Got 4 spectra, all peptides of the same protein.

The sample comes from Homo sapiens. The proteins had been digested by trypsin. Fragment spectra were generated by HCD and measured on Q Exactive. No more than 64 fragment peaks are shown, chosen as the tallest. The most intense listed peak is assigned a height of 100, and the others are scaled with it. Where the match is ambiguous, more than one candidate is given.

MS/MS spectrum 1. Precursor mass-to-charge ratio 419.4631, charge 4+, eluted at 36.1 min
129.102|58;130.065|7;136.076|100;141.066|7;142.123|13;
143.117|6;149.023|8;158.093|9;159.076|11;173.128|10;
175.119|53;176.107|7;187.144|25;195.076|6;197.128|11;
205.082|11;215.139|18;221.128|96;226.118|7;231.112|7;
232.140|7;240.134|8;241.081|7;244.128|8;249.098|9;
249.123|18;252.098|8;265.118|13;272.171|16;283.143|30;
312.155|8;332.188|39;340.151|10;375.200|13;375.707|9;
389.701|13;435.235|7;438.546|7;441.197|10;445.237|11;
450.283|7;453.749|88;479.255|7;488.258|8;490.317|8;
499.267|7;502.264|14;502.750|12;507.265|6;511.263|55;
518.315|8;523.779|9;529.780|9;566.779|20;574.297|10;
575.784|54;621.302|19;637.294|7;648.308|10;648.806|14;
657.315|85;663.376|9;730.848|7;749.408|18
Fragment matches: 136.076 Imm-Y | 158.093 y1-NH3+ | 175.119 y1+ | 187.144 a2+ | 197.128 b2-H2O+ | 215.139 b2+ | 221.128 TF-CO internal | 231.112 TF-H2O internal | 244.128 DK internal | 249.123 TF internal | 332.188 y5++ | 389.701 y6++ | 438.546 y10+++ | 445.237 y7-NH3++ | 453.749 y7++ | 502.750 y8-NH3++ | 507.265 b4-H2O+ | 511.263 y8++ | 566.779 y9-H2O++ | 575.784 y9++ | 648.308 y10-H2O++ | 648.806 y10-NH3++ | 657.315 y10++ | 730.848 y11++
Proposed sequence: ITFYEDKN[Deamidated]FQGRR (confident)

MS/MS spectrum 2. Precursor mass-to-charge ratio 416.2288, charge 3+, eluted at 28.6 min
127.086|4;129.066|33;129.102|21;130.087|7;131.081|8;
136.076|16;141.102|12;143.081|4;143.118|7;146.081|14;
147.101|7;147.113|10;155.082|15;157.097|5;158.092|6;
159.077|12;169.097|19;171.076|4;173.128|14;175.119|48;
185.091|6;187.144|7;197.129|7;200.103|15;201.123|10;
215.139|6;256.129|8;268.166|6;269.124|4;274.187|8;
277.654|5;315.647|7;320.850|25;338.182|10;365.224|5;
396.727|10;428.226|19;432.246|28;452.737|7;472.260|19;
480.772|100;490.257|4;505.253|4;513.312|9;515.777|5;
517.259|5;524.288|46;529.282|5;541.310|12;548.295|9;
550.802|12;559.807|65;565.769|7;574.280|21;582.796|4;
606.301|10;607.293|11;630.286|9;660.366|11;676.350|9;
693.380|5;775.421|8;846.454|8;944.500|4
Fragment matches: 129.066 b2+ | 131.081 AS-CO internal | 141.102 PA-CO internal | 143.081 AA internal | 157.097 SP-CO internal | 158.092 y1-NH3+ | 159.077 AS internal | 169.097 PA internal | 175.119 y1+ | 185.091 SP internal | 200.103 b3+ | 256.129 ASP internal | 268.166 PAV internal | 269.124 b4-H2O+ | 396.727 y6++ | 432.246 y7++ | 472.260 y8-NH3++ | 480.772 y8++ | 515.777 y9-NH3++ | 524.288 y9++ | 548.295 y4-NH3+ | 550.802 y10-H2O++ | 559.807 y10++ | 676.350 y5-NH3+ | 693.380 y5+ | 775.421 y6-NH3+ | 846.454 y7-NH3+
Proposed sequence: GAASPAVQSFRR (confident)

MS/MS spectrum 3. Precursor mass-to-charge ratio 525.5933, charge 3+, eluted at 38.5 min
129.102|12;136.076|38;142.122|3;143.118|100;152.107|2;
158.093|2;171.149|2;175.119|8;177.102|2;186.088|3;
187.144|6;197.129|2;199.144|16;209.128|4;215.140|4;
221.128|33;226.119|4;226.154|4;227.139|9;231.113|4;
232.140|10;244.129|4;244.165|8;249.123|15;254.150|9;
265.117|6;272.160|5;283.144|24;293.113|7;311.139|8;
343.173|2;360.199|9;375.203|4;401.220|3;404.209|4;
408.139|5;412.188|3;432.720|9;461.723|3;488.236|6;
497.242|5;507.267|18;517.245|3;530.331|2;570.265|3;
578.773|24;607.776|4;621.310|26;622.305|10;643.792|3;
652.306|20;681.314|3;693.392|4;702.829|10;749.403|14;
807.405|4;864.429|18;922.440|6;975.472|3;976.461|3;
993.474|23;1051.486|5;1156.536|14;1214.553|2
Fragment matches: 136.076 Imm-Y | 143.118 a1+ | 158.093 y1-NH3+ | 175.119 y1+ | 186.088 QG internal | 221.128 TF-CO internal | 231.113 TF-H2O internal | 232.140 y2+ | 244.129 DK internal | 244.165 a2+ | 249.123 TF internal | 254.150 b2-H2O+ | 265.117 YE-CO internal | 272.160 b2+ | 283.144 FY-CO internal | 293.113 YE internal | 311.139 FY internal | 343.173 y3-NH3+ | 360.199 y3+ | 375.203 y6++ | 401.220 b3-H2O+ | 408.139 YED internal | 412.188 TFY internal | 432.720 y7++ | 488.236 y8-H2O++ | 497.242 y8++ | 507.267 y4+ | 570.265 y9-NH3++ | 578.773 y9++ | 621.310 y5+ | 643.792 y10-NH3++ | 652.306 y10++ | 702.829 y11++ | 749.403 y6+ | 864.429 y7+ | 975.472 y8-H2O+ | 993.474 y8+ | 1156.536 y9+
Proposed sequence: [Carbamidomethyl]-ITFYEDKNFQGR (fairly confident)

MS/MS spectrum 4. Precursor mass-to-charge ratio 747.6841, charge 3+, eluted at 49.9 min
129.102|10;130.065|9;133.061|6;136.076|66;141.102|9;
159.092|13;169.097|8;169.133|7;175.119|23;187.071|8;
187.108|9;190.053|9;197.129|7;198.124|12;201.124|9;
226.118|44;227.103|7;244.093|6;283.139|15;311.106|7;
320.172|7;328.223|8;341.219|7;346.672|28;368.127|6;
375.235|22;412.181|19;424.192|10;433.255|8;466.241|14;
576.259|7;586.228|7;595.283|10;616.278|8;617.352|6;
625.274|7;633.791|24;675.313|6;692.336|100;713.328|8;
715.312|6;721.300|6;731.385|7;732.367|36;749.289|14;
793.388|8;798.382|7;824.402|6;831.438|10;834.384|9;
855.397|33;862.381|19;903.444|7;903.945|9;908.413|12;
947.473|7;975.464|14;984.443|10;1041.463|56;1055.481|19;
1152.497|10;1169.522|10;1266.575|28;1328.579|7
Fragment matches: 136.076 Imm-Y | 175.119 y1+ | 187.071 GE internal | 198.124 PQ-CO internal | 226.118 PQ internal | 227.103 PE internal | 283.139 PQG internal | 311.106 YM[Oxidation] internal | 346.672 y5++ | 368.127 GYM[Oxidation] internal | 412.181 PQGE internal | 424.192 M[Oxidation]YI internal | 466.241 y3+ | 576.259 y9-H2O++ | 586.228 b5+ | 595.283 y4+ | 625.274 y10-NH3++ | 633.791 y10++ | 675.313 y5-NH3+ | 692.336 y5+ | 721.300 a6+ | 749.289 b6+ | 798.382 b7-CH4SO+ | 834.384 a7+ | 855.397 y6+ | 862.381 b7+ | 947.473 a8+ | 975.464 b8+ | 984.443 y7+ | 1041.463 y8+ | 1152.497 y9-NH3+ | 1169.522 y9+ | 1266.575 y10+
Proposed sequence: FAGYM[Oxidation]YILPQGEYPEYQR (confident)

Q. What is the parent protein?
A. Gamma-crystallin S (CRYGS, P22914).

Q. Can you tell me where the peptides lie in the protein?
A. ITFYEDKNFQGR (8-19), ITFYEDKNFQGRR (8-20), FAGYMYILPQGEYPEYQR (55-72), GAASPAVQSFRR (164-175).

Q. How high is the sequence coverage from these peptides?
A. 43 of 178 amino acid residues (24%).